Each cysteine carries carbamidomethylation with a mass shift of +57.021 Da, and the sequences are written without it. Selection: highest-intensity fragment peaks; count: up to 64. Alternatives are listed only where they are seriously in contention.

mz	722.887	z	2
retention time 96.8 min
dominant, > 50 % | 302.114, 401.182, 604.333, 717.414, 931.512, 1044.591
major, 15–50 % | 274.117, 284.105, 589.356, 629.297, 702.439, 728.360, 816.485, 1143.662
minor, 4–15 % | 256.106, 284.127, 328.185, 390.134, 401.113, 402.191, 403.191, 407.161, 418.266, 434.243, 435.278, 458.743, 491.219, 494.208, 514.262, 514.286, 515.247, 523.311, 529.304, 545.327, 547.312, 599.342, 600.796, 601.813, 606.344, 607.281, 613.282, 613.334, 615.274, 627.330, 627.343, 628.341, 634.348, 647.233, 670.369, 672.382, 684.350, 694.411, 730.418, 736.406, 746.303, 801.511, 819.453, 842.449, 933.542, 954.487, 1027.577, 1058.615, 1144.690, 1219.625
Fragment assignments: {"418.266": "y4", "547.312": "y5 +E", "604.333": "y6 +G", "717.414": "y7 +I", "816.485": "y8 +V", "931.512": "y9 +D", "1044.591": "y10 +I", "1143.662": "y11 +V", "302.114": "b2 +DW", "401.182": "b3 +V", "514.262": "b4 +I", "629.297": "b5 +D", "728.360": "b6 +V", "529.304": "y5-H2O", "1027.577": "y10-NH3", "514.286": "y10-NH3^2+", "284.105": "b2-H2O", "274.117": "a2", "328.185": "internal VID"}
Peptide matches:
#1 DWVIDVIGEIASK 99%
Mods: none
Molecular formula: C66H105N15O21
Calculated mass: 1443.7609 Da
Explained intensity: 68%
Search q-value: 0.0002
Residues the ladder does not order: D1-W2, I10-K13

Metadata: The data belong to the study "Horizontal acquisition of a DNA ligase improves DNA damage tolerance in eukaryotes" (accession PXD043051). Taxonomy: Adineta vaga. The sample: material: whole animal soluble protein extract. Digestion: trypsin. Spectrometer: timsTOF Pro.